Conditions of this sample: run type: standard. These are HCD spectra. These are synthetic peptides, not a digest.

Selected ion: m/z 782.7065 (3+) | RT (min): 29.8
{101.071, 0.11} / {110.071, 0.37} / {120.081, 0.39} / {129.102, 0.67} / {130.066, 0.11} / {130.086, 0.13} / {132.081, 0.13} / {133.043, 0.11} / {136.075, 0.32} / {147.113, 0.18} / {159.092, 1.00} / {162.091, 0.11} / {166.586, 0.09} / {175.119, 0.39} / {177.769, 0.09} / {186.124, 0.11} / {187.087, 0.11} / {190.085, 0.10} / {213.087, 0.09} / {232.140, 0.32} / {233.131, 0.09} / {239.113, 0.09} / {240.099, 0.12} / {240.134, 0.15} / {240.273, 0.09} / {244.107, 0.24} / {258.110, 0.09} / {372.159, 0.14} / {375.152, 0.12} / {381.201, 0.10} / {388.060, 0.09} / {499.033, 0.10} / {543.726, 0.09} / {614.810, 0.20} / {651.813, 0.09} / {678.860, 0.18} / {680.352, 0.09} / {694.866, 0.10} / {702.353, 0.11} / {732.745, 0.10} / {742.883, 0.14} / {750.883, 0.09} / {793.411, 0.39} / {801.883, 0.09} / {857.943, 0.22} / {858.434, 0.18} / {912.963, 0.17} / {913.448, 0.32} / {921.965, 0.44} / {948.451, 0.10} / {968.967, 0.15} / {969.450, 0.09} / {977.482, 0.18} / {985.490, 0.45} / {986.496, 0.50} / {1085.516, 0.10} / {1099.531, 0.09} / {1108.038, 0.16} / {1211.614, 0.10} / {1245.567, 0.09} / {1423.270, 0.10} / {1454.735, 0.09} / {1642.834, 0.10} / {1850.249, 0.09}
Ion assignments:
101.071 immonium Q
159.092 immonium W
175.119 y1
232.140 y2
240.099 internal-EQ-H2O
244.107 internal-GW
258.110 internal-EQ
375.152 b3
614.810 y10++
678.860 y11++
702.353 y6
742.883 y12++
793.411 y13++
857.943 y14++
912.963 y15-H2O++
913.448 y15-NH3++
921.965 y15++
977.482 y16-H2O++
985.490 y8
986.496 y16++
1099.531 y18-NH3++
1108.038 y18++
1211.614 y10-NH3
Match: MGWEQETQKSRPWNQVEGR
Confidence: almost certain, 99%
Modified residues: none
Monoisotopic mass: 2345.0971 Da
Precursor mass error: +0.2 ppm
Bonds covered: 12 of 18